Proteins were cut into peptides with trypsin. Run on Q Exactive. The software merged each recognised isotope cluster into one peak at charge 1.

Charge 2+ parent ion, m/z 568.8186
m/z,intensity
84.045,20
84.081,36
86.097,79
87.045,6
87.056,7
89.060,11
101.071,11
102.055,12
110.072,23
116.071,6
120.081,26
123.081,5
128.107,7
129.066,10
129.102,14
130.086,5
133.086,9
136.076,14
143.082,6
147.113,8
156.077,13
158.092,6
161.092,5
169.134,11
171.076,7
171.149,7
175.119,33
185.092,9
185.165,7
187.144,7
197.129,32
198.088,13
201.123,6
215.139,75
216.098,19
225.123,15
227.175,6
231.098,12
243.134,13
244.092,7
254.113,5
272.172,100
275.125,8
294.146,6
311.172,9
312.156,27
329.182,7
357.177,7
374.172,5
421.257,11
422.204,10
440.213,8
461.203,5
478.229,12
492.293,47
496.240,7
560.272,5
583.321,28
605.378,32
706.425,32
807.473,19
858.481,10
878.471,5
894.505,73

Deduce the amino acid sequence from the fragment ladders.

For the precursor at m/z 568.8186 in charge state 2+, the neutral mass is 1135.623 Da.

y fragments, read from the C-terminus, starting with one water and one proton (19.018):
y1 175.119: +156.101 = R
y3 421.257: +246.138 = a gap (could be F + V, in either order)
y4 492.293: +71.036 = A
y5 605.378: +113.085 = L/I
y6 706.425: +101.047 = T
y7 807.473: +101.048 = T
y8 894.505: +87.032 = S
The last y ion falls 242.12 short of MH+, which corresponds to a gap (could be E + L/I, or K + N, in either order)

These singly charged ions give only part of the sequence: [gap 242.12]STTLA[gap 246.138]R. I and L are not distinguished.

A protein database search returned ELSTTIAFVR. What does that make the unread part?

Gap 242.12 -> EL (242.127)
Gap 246.138 -> FV (246.137)
Its calculated mass is 1135.624 Da, and the precursor gives 1135.623.

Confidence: firm, 99%
Peak labels: y1 at 175.12 | y3 at 421.26 | y4 at 492.29 | y5 at 605.38 | y6 at 706.43 | y7 at 807.47 | y8 at 894.51 | b2 at 243.13 | y1-NH3 at 158.09 | b2-H2O at 225.12 | b3-H2O at 312.16 | a1 at 102.06 | a2 at 215.14 | LS internal at 201.12 | imm(E-H2O) at 84.05 | imm(L/I) at 86.10 | imm(F) at 120.08